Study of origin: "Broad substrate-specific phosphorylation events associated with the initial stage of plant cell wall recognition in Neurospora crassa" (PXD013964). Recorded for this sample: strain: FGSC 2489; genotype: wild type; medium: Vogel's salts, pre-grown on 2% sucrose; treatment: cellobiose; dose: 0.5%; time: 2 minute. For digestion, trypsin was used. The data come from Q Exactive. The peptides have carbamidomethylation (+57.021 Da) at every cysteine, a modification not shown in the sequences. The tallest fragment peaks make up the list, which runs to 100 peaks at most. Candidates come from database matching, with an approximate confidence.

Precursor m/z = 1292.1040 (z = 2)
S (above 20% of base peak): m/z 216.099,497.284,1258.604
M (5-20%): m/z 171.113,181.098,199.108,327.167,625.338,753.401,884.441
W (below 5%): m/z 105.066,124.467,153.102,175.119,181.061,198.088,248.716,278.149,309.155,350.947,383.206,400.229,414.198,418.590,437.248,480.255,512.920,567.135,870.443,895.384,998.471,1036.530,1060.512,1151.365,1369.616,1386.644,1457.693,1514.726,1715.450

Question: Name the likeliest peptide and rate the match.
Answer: SQPTPTQSAGNGAQPYNMQQPPQR
Confidence: firm, 99%
Other candidates: nothing close

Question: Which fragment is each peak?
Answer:
ion	m/z
int(PT-28)	171.113
y1	175.119
int(PT-18)	181.098
b2-18	198.088
int(PT)	199.108
b2	216.099
int(QPT-18)	309.155
int(QPT)	327.167
y3-17	383.206
y3	400.229
b4	414.198
y4-17	480.255
y4	497.284
y5	625.338
y6	753.401
y7	884.441
y8	998.471
y10	1258.604
y11-17	1369.616
y11	1386.644
y12	1457.693
y13	1514.726

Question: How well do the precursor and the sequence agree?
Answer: The computed m/z is 1292.1039; the error is therefore +0.1 ppm.

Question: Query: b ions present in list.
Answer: b2 and b4.

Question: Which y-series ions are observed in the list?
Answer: y1, y3, y4, y5, y6, y7, y8, y10, y11, y12 and y13.